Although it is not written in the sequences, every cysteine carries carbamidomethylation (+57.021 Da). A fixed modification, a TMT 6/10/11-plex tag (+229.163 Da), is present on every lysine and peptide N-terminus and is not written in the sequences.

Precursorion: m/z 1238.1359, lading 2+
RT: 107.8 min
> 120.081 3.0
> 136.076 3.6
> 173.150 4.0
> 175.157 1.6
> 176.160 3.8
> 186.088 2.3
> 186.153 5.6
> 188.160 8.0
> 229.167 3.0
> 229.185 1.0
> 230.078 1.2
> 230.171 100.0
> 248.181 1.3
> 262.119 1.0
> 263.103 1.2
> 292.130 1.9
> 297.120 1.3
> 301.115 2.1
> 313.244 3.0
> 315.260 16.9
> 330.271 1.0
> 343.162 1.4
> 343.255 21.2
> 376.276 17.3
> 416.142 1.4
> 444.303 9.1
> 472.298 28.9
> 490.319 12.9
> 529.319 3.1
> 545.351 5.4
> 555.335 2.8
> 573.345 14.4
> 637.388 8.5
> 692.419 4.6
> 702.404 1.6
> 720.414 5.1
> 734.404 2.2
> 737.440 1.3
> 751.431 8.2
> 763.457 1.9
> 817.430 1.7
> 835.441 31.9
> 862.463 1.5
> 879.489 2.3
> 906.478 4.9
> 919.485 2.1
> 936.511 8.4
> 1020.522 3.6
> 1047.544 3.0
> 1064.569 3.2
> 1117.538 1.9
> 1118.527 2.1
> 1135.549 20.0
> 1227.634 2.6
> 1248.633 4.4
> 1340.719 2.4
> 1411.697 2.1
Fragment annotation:
imm(F): 120.081
imm(Y): 136.076
internal AN: 186.088
internal ND: 230.078
cleaved tag: 230.171
internal NF: 262.119
internal FD: 263.103
internal YQ: 292.130
internal DAN: 301.115
a1: 315.260
internal NDL: 343.162
b1: 343.255
y1: 376.276
internal DAND: 416.142
a2: 444.303
b2: 472.298
y2: 490.319
a3: 545.351
b3-H2O: 555.335
b3: 573.345
y3: 637.388
a4: 692.419
b4-H2O: 702.404
b4: 720.414
y4-NH3: 734.404
y4: 751.431
b5-H2O: 817.430
b5: 835.441
y5-NH3: 862.463
y5: 879.489
b6: 906.478
y6-NH3: 919.485
y6: 936.511
b7: 1020.522
y7-NH3: 1047.544
y7: 1064.569
b8-H2O: 1117.538
b8-NH3: 1118.527
b8: 1135.549
y8: 1227.634
b9: 1248.633
y9: 1340.719
b10: 1411.697
Best candidate: LETFDANDLYQGQNFNK
Confidence in the match: confident
Modifications: only the fixed ones
Elemental formula: C105[13C]8H169N25[15N]2O35
Theoretical neutral mass: 2474.2483 Da
Precursor error: +3.6 ppm
Explained intensity: 90%
Backbone bonds with an ion: 16 of 16
Protein match: Rho guanine nucleotide exchange factor 7 (Arhgef7, Q9ES28)
Protein positions: 83-99
Precursor neutral mass: 2474.257 Da
Residues whose order the peaks leave open: none

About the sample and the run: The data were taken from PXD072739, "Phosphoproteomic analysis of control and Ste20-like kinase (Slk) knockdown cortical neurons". The sample under study is from Mus musculus. The study asks which phosphorylation sites in mouse cortical neurons depend on the kinase SLK. Cultured neurons were transduced with control or shRNA against Slk lentivirus (5 replicates each), TMT10plex-labelled, combined, phospho-enriched and fractionated, so each run holds all conditions mixed. Neurons lysed in SDS buffer with phosphatase inhibitors, lyophilized, trypsin digested, TMT10plex labelled, pooled, phosphopeptide enriched, fractionated by hydrophilic ion chromatography, analysed by nano LC-MS/MS on a Q Exactive. Recorded for this sample: material: cultured cortical neurons; time: 14-15 days in vitro; medium: Basal Medium Eagle with B-27, FBS, glucose, L-glutamine; extract: phosphopeptide enrichment; mixed conditions: control vector (channels 126-128C) and Slk knockdown shRNA (channels 129N-131). Digestion enzyme: trypsin. Instrument used: Q Exactive. Fragmentation used: HCD.